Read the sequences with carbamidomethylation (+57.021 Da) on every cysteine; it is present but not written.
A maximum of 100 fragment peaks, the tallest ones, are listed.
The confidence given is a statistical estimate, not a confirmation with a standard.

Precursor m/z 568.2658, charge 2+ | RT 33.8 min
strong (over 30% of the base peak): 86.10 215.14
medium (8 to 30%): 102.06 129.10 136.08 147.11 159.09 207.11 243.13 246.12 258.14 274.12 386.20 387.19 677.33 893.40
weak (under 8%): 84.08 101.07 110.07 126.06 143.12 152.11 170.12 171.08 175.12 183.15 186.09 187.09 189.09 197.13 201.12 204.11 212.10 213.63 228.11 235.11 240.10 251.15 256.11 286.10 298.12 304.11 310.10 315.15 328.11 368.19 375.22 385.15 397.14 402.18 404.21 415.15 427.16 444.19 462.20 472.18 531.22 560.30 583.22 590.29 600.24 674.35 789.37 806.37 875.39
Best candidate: LESESWQEK
Probability correct: 99%
Mods: none; Molecular formula: C49H74N12O19; Theoretical neutral mass: 1134.5193 Da; Error: -2.0 ppm; Bonds covered: 6 of 8; Protein: Tropomyosin-2 (TPM2, P40414); Protein positions: 13-21; Neutral mass: 1134.517 Da; Order taken from the database: L1-E2, Q7-E8
Annotated peaks: y1 at 147.11; y3 at 404.21; y4 at 590.29; y5 at 677.33; y6 at 806.37; y7 at 893.40; b2 at 243.13; y1-H2O at 129.10; y2-H2O at 258.14; y3-H2O at 386.20; y3-NH3 at 387.19; y7-H2O at 875.39; a2 at 215.14; internal-SW-CO at 246.12; internal-SW-H2O at 256.11; internal-SW at 274.12; internal-SES-H2O at 286.10; internal-SES at 304.11; internal-WQ at 315.15; internal-SWQ at 402.18; internal-WQE at 444.19; internal-ESWQ at 531.22; imm. K-NH3 at 84.08; imm. L/I at 86.10; imm. Q at 101.07; imm. E at 102.06; imm. W at 159.09

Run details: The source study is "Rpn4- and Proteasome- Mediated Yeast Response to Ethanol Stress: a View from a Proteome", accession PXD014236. organism=Saccharomyces cerevisiae. The sample: medium: YPD. Proteolysis: trypsin. Instrument used: Q Exactive HF.